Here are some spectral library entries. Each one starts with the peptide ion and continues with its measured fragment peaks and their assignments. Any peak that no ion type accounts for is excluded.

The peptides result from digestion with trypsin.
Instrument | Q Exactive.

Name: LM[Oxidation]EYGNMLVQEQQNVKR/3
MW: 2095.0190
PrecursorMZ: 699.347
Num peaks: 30
175.119 31 y1
197.128 16 b2-CH4SO
261.126 17 b2
303.112 13 int GNM
303.214 9 y2
335.135 7 int YGN
339.166 5 int VQE-H2O
357.176 5 int VQE
390.168 12 b3
440.148 6 int M[Oxidation]EY
516.325 14 y4
644.384 17 y5
686.871 7 y11++
724.296 8 b6
772.449 23 y6
791.339 14 b7-CH4SO
855.338 9 b7
901.487 56 y7
904.425 7 b8-CH4SO
918.464 19 y15++
1011.525 13 y8-H2O
1012.518 28 y8-NH3
1029.544 100 y8
1111.586 10 y9-NH3
1128.614 95 y9
1224.665 10 y10-NH3
1241.695 41 y10
1372.738 6 y11
1706.862 17 y14
1817.891 10 y15-H2O
Estimated probability: 99%

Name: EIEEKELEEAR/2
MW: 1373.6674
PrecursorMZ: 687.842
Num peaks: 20
158.092 20 y1-NH3
175.119 89 y1
215.139 97 a2
246.155 55 y2
315.165 21 b5++
427.218 9 b7-H2O++
502.256 10 y8++
504.241 30 y4
592.268 12 b10-NH3++
617.326 66 y5
629.314 8 b5
728.358 14 y6-H2O
740.349 10 b6-H2O
746.367 100 y6
874.463 89 y7
985.496 14 y8-H2O
1003.502 43 y8
1114.540 41 y9-H2O
1132.549 64 y9
1245.634 11 y10
Estimated probability: 99%

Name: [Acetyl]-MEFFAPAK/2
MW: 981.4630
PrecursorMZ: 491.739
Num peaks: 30
70.065 14 P immonium
84.045 13 E-H2O immonium
84.082 8 K-NH3 immonium
102.055 41 E immonium
104.053 47 M immonium
120.081 68 F immonium
129.102 14 y1-H2O
130.085 6 y1-NH3
141.102 9 int AP-CO
146.063 52 a1
147.113 24 y1
169.096 18 int AP
174.058 35 b1
200.139 3 y2-H2O
240.134 2 int APA
249.123 11 int EF-CO
267.149 6 int FF-CO
277.118 5 int EF
295.143 5 int FF
297.192 5 y3-H2O
303.100 14 b2
315.203 100 y3
366.182 3 int FFA
368.230 2 y4-H2O
386.240 35 y4
406.175 10 int EFF-H2O
424.186 5 int EFF
533.308 15 y5
680.375 7 y6
809.420 6 y7
Estimated probability: 99%

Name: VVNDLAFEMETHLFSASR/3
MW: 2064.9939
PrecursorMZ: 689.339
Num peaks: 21
171.150 77 a2
175.118 73 y1
199.144 41 b2
262.151 9 y2
300.156 21 int DLA
343.161 56 int NDL
414.198 13 int NDLA
420.220 22 y4
428.214 11 b4
524.268 10 y9++
567.289 51 y5
589.785 14 y10++
654.308 12 y11++
680.376 45 y6
817.431 68 y7
918.480 72 y8
1047.524 54 y9
1178.562 65 y10
1307.604 73 y11
1454.675 100 y12
1525.716 79 y13
Estimated probability: 99%